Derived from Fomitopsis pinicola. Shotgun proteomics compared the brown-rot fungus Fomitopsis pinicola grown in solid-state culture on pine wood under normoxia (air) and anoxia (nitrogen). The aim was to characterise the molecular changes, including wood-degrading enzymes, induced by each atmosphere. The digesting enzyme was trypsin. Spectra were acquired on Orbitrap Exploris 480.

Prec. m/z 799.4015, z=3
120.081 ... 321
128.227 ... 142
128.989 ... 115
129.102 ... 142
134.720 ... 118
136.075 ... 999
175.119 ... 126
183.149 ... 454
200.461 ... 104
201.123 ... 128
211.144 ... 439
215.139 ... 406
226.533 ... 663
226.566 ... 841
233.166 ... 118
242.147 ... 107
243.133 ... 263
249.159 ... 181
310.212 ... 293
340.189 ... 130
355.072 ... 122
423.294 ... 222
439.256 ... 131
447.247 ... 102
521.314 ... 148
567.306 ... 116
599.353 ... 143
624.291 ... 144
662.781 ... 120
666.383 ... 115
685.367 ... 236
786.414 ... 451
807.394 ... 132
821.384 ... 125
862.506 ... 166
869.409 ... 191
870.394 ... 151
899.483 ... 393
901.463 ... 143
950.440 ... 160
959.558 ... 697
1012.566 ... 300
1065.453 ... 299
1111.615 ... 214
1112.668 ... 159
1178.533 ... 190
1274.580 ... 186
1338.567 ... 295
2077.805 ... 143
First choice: IEDFGVHANQYYPLEVQVFK
Conf.: 0.90
Modified residues: none
Elemental formula: C113H162N26O32
Theoretical neutral mass: 2395.1848 Da
Intensity explained: 32%
Cleavages seen: 6 of 19
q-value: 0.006
Neutral mass: 2395.183 Da
Residues the ladder does not order: I1-E2, D3-A8, N9-Y11, L14-V16, Q17-K20
Assigned peaks: 120.081 Imm-F, 129.102 y(1)-H2O, 136.075 Imm-Y, 215.139 a(2), 243.133 b(2), 340.189 int(PLE), 439.256 int(PLEV), 521.314 y(4), 666.383 int(PLEVQV), 862.506 y(7), 869.409 b(8), 959.558 y(8), 1274.580 b(11)
Further peaks fit a co-eluting peptide: IFC(+57.02)LDEADEMLSR/2 at m/z 799.86, with 175.119 y(1), 821.384 y(7), 1065.453 y(9), 1178.533 y(10), 1338.567 y(11)